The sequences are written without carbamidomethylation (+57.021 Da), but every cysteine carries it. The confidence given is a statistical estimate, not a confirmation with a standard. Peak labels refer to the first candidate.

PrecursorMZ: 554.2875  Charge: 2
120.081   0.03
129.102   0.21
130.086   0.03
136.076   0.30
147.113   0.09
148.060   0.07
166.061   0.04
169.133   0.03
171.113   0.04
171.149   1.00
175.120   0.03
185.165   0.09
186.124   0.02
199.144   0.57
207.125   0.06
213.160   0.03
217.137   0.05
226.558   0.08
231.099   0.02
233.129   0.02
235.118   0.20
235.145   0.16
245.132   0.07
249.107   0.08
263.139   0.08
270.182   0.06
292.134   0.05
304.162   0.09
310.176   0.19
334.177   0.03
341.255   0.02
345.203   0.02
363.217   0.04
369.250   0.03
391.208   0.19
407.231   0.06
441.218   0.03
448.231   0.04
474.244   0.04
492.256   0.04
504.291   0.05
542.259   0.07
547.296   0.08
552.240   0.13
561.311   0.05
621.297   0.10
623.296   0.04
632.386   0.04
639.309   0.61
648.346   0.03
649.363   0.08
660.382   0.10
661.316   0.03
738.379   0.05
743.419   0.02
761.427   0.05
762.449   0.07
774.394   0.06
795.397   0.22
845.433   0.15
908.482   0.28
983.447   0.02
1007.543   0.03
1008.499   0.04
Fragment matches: 175.120 y1 +R | 304.162 y2 +E | 661.316 y5 +EID | 774.394 y6 +I | 845.433 y7 +A | 1008.499 y8 +Y | 263.139 b2 +VY | 334.177 b3 +A | 245.132 b2-H2O | 235.145 a2 | 136.076 imm(Y)
Possible identities:
1) VYAIEIDER - 0.80

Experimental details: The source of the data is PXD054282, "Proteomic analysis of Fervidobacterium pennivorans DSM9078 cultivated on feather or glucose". The biological source of the sample is Fervidobacterium pennivorans DSM 9078. Conditions of this sample: strain: DSM 9078; genome: CP003260. Proteolysis was carried out with trypsin. The peptides were measured on Orbitrap Exploris 480.